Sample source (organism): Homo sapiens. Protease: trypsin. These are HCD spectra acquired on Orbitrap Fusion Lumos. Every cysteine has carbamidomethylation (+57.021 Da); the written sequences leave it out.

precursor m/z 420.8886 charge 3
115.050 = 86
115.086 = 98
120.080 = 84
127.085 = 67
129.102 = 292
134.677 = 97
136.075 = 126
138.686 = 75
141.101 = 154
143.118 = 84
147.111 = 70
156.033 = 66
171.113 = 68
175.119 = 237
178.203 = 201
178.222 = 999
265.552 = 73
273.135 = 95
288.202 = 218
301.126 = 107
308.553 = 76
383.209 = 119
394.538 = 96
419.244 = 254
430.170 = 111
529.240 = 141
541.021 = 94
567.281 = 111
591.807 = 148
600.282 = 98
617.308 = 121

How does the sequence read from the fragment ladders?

Precursor m/z 420.8886, charge 3+, neutral mass 1259.644 Da.

y ions: C-terminus first, starting mass water plus a proton (19.018):
y1 175.119: +156.101 = R
y2 288.202: +113.083 = L/I
y3 419.244: +131.042 = M
Subtract the last y ion from the whole peptide (MH+): 841.41 = unidentified residues

With a proton (1.007) as the starting point, the b ladder from the N-terminus reads:
b2 301.126: +300.119 = a gap that fits H + Y, or N + W (order open)
b3 430.170: +129.044 = E
b4 529.240: +99.070 = V
b5 600.282: +71.042 = A

Between the cleavages of b 600.282 and y 419.244, by the precursor mass: 242.13 = a gap that fits E + L/I, or K + N (order open)

These steps get as far as [300.119]EVA[242.13]MLR, leaving the gaps open. Each L may be isoleucine.

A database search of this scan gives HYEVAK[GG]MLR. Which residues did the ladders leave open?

The gap of 300.119 is HY, calculated 300.122.
The gap of 242.13 is K[GG], calculated 242.138.
Whole peptide: calculated 1259.644 Da, measured 1259.644.

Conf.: 99%
Labelled peaks: {"y1": 175.119, "y2": 288.202, "y3": 419.244, "b2": 301.126, "b3": 430.170, "b4": 529.240, "b5": 600.282, "a2": 273.135, "imm. Y": 136.075}